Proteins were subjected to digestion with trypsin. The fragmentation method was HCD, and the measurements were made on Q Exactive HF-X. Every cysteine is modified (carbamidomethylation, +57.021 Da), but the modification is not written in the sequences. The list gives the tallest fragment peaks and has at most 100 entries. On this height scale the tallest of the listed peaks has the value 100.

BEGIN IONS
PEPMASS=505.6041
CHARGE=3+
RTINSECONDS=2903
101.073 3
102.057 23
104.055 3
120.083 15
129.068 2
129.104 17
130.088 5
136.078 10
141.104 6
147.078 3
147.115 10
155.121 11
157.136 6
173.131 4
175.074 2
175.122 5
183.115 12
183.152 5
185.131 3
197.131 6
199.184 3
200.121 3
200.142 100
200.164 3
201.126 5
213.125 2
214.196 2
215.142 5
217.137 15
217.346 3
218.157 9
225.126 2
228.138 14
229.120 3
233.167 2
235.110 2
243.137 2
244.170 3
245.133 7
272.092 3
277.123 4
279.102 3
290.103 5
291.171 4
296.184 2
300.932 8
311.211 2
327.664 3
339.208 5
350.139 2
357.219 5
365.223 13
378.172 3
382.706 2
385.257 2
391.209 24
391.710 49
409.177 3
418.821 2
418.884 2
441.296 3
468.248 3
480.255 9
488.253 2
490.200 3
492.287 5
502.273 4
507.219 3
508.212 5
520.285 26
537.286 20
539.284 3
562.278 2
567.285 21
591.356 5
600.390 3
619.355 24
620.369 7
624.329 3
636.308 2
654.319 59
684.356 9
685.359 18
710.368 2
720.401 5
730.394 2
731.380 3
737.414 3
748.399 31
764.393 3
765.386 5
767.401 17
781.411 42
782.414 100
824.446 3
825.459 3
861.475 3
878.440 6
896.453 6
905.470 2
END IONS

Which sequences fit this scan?
KLDYVELSSDFAK, probability 99%

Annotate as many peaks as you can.
102.057: imm E
120.083: imm F
129.104: y1-H2O
130.088: y1-NH3
136.078: imm Y
147.115: y1
183.115: y3²⁺
200.142: y2-H2O
201.126: y2-NH3
214.196: a2
272.092: SSD-H2O internal
290.103: SSD internal
327.664: y6²⁺
339.208: b3-H2O
350.139: SDF internal
357.219: b3
365.223: y3
378.172: DYV internal
480.255: y4
492.287: a4
502.273: b4-H2O
507.219: DYVE internal
520.285: b4
567.285: y5
591.356: a5
619.355: b5
636.308: y6-H2O
654.319: y6
720.401: a6
730.394: b6-H2O
748.399: b6
767.401: y7
861.475: b7
878.440: y8-H2O
896.453: y8

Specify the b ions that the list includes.
b3, b4, b5, b6 and b7.

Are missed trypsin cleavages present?
Count: 1. Location: after K1.

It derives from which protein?
Putative oligopeptide ABC transporter, oligopeptide-binding protein, OppA (BTBSAS_40075, A0A2X0S8U1, Brochothrix thermosphacta), residues 273 to 285 (shared; other genes: 1).